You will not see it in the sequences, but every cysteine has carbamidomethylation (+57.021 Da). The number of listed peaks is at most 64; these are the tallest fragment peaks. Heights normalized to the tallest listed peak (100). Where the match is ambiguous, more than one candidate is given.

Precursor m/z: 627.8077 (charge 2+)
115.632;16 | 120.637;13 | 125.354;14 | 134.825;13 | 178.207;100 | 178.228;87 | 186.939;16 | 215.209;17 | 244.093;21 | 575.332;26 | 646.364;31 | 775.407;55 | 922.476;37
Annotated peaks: 575.33 (y(4)), 646.36 (y(5) +A), 775.41 (y(6) +E), 922.48 (y(7) +F), 244.09 (b(3)-H2O)
Candidate: SSSAFEAAK[+114.0429]SR - 0.90
Modifications: a diglycine remnant of ubiquitin on K9
Chemical formula: C51H83N17O20
Calculated mass: 1253.6000 Da
Precursor error: +0.7 ppm
Matched intensity: 38%
Bond coverage: 4 of 10
Protein's organism: Homo sapiens
Measured neutral mass: 1253.601 Da
Order not fixed by the main ion series: S1-A4, A8-R11

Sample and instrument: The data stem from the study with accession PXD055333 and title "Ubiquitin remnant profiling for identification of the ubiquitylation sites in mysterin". The analysed material came from Homo sapiens. Sample details: strain: HEK293T; material: cells; extract: K-ε-GG ubiquitin remnant peptide enrichment. Proteins were proteolysed with trypsin. The measurements used Orbitrap Fusion Lumos as the mass spectrometer and HCD for fragmentation.